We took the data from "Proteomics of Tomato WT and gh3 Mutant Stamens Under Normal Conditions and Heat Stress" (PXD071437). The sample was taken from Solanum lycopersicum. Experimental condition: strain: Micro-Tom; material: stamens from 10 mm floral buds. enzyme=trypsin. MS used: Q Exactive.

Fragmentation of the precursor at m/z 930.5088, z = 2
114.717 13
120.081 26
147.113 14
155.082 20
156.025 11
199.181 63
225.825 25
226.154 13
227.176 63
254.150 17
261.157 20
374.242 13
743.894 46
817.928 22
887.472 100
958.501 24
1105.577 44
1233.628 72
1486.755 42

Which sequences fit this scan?
#1 LIFPGVGAFAPAMDVLNK | secure

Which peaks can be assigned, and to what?
147.113 → y1
261.157 → y2
887.472 → y8
958.501 → y9
1105.577 → y10
1233.628 → y12
743.894 → y15^2
227.176 → b2
374.242 → b3
1486.755 → b15
199.181 → a2
155.082 → int. PG
254.150 → int. PGV
120.081 → Imm-F

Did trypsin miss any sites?
Missed sites: 0.

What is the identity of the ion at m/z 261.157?
The ion y2 accounts for m/z 261.157: the last 2 residues (NK), charge 1+.